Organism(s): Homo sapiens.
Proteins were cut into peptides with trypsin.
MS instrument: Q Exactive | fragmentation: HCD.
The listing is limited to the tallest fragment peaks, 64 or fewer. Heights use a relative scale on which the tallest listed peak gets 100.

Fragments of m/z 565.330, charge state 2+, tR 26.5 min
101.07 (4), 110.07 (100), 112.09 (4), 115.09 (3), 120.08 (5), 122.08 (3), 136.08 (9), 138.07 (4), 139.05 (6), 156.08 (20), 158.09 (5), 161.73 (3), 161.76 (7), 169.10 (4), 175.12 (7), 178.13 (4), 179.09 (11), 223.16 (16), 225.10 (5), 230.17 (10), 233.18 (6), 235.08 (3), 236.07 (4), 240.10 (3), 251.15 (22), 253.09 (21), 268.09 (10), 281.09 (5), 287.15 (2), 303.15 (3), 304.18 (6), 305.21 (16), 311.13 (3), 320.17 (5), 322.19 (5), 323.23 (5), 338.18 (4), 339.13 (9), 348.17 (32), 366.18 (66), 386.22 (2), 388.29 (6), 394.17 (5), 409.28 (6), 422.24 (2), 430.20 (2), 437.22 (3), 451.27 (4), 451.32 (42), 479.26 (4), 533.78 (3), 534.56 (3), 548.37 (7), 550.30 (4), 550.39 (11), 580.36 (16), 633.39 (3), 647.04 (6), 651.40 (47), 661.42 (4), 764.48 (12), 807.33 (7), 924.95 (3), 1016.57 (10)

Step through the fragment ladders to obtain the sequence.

The precursor at m/z 565.330 with charge 2+ has a neutral mass of 1128.645 Da.

Starting from water plus a proton (19.018), the y series reads from the C-terminus:
y1 451.32: +432.30 = K(+304.21)
y2 580.36: +129.04 = E
y3 651.40: +71.04 = A
y4 764.48: +113.08 = L/I
y6 1016.57: +252.09 = a gap that may be D + H (this step gives no order)
What is left from the last y ion to MH+: 113.08 = L/I

Start at 1.007 (a proton) and follow the b series from the N-terminus:
b? 366.18: +365.17 = unidentified residues
b? 479.26: +113.08 = L/I
b? 550.30: +71.04 = A
Last b ion to whole peptide (MH+, less water): 561.34 = a gap that may be E + K(+304.21) (this step gives no order)

These singly charged ions give only part of the sequence: L<252.09>LAEK[TMTpro]. Mass does not tell L from I, so L stands for either.

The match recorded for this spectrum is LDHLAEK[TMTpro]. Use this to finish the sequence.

The gap of 252.09 is DH, calculated 252.086.
Its calculated mass is 1128.646 Da, and the precursor gives 1128.645.

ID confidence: near certain, 99%
Marked peaks: 451.32 = y1, 580.36 = y2, 651.40 = y3, 764.48 = y4, 1016.57 = y6, 366.18 = b3, 479.26 = b4, 550.30 = b5, 633.39 = y3-H2O, 348.17 = b3-H2O, 338.18 = a3, 451.27 = a4, 223.16 = HL-CO internal, 225.10 = DH-CO internal, 251.15 = HL internal, 253.09 = DH internal, 322.19 = HLA internal, 437.22 = DHLA internal, 110.07 = H immonium, 305.21 = tag ion